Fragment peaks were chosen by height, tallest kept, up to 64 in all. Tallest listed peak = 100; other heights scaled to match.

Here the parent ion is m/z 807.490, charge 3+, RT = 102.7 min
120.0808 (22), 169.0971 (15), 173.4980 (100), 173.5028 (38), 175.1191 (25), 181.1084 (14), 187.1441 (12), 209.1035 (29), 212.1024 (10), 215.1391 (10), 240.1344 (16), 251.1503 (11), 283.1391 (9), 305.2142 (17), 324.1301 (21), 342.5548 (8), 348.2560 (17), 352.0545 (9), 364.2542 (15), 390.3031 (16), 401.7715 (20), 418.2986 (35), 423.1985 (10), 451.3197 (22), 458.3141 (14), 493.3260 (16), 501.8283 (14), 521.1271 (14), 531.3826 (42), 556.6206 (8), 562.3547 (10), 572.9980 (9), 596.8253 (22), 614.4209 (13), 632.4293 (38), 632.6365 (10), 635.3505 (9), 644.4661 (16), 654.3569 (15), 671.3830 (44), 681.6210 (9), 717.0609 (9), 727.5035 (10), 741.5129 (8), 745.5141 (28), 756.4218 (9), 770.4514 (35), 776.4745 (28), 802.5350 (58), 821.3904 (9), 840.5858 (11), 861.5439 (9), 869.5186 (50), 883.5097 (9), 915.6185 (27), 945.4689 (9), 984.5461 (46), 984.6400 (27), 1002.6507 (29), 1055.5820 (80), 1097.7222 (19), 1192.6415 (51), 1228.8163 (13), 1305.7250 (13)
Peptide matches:
#1 (tmtpro)-LLTLGLSLLHADVVPNATIR (99%)
Modifications: a TMTpro tag on the N-terminus
Chemical formula: C104[13C]7H191N27[15N]2O30
Matched intensity: 65%
Bonds covered: 15 of 19
Order not shown by the fragments: P15-I19
Fragment assignments: 175.12 is y1, 181.11 is internal-HA-CO, 187.14 is internal-LT-CO, 209.10 is internal-HA, 212.10 is internal-PN, 215.14 is internal-LT, 251.15 is internal-LH, 283.14 is internal-PNA, 305.21 is intact tag, 324.13 is internal-HAD, 390.30 is a1, 418.30 is b1, 423.20 is internal-HADV, 531.38 is b2, 596.83 is y11^2, 614.42 is b3-H2O, 632.43 is b3, 654.36 is y6-NH3, 671.38 is y6, 727.50 is b4-H2O, 745.51 is b4, 770.45 is y7, 776.47 is b12^2, 802.54 is b5, 869.52 is y8, 915.62 is b6, 984.55 is y9, 984.64 is b7-H2O, 1002.65 is b7, 1055.58 is y10, 1097.72 is b8-H2O, 1192.64 is y11, 1228.82 is b9, 1305.73 is y12

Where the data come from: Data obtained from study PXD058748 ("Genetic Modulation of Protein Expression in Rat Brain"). The material is from Rattus norvegicus. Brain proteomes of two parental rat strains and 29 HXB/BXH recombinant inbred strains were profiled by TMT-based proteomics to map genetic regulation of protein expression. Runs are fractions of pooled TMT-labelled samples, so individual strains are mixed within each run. Cleavage enzyme: trypsin. Peptides were fragmented with HCD and the spectra were recorded on Orbitrap Fusion.